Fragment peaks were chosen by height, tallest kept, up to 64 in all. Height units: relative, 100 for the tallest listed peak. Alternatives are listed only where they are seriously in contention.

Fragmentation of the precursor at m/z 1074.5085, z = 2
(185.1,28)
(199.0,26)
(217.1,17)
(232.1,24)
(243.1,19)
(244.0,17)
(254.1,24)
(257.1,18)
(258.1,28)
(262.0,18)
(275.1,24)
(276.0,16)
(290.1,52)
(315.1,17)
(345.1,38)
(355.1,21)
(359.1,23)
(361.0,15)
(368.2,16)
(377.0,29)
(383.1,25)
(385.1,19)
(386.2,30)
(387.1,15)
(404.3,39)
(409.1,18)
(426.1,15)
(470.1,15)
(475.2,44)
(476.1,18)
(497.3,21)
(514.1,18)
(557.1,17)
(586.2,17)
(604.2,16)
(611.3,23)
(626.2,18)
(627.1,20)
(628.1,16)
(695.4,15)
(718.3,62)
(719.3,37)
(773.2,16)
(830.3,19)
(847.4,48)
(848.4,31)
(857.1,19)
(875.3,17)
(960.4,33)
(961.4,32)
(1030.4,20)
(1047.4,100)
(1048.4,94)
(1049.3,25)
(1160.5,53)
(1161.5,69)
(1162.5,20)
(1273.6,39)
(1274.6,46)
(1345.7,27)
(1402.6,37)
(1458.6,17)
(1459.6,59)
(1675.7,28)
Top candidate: LAC[Carbamidomethyl]ESEGGALLSLENEAEQK
Confidence: 0.99
Theoretical neutral mass: 2147.0052 Da
Mass error: -1.3 ppm
Share of listed intensity explained: 42%
Cleavages seen: 13 of 19
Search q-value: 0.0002
Order taken from the database: L1-A2, E4-E6, G7-A9, Q19-K20
Fragment ions:
  275.1 y2
  404.3 y3
  475.2 y4
  604.2 y5
  718.3 y6
  847.4 y7
  960.4 y8
  1047.4 y9
  1160.5 y10
  1273.6 y11
  1458.6 y14
  185.1 b2
  345.1 b3
  875.3 b9
  257.1 y2-H2O
  258.1 y2-NH3
  386.2 y3-H2O
  586.2 y5-H2O
  830.3 y7-NH3
  1030.4 y9-NH3
  476.1 y4 iso1
  719.3 y6 iso1
  848.4 y7 iso1

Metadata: The proteins were cleaved with trypsin. Fragmentation technique: HCD. Fragment masses are of low resolution, good to about 0.5 m/z.